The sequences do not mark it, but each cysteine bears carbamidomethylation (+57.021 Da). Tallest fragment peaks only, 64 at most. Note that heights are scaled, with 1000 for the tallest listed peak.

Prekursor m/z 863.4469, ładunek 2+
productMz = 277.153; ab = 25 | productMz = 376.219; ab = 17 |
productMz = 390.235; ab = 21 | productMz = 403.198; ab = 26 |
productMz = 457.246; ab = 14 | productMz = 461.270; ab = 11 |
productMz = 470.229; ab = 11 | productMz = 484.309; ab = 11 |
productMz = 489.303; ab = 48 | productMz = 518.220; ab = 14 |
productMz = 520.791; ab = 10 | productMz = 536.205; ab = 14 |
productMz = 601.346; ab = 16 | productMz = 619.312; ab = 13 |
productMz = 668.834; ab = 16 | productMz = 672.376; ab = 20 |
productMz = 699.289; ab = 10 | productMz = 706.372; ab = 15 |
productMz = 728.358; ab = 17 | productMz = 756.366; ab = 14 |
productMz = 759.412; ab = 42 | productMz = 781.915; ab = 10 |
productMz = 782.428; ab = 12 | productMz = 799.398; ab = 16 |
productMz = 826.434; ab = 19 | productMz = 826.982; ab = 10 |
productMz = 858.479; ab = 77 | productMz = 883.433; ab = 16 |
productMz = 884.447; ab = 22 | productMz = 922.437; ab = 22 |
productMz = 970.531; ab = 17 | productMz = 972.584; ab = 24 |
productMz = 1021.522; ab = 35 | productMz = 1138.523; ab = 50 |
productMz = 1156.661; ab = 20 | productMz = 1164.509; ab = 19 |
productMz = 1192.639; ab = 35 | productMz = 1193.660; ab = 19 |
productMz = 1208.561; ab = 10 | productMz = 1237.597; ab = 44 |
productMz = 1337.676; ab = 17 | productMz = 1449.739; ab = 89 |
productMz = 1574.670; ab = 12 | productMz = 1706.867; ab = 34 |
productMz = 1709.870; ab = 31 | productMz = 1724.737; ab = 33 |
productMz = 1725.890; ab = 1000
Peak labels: 518.220 [y4+]; 728.358 [y6+]; 922.437 [y8+]; 1138.523 [y10+]; 1237.597 [y11+]; 668.834 [y12++]; 1449.739 [y13+]; 781.915 [y14++]; 277.153 [b2+]; 390.235 [b3+]; 489.303 [b4+]; 1725.890 [precursor+]
Ranked matches:
1) YLIVVTDGHPLEGYK, carrying a sodium ion in place of a proton (+21.982 Da) at an undetermined site (probable)
Protein: Collagen alpha-1(VI) chain (COL6A1, P12109)
Residues: 152-166
Organism: Homo sapiens
Measured neutral mass: 1724.879 Da

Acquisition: The material is from Homo sapiens. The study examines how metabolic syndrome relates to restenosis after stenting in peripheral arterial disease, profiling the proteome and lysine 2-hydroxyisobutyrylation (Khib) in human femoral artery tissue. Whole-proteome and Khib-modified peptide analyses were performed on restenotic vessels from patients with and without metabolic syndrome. For digestion, trypsin was used. Source instrument: timsTOF Pro. Note that fragments of known charge are reported as if singly charged.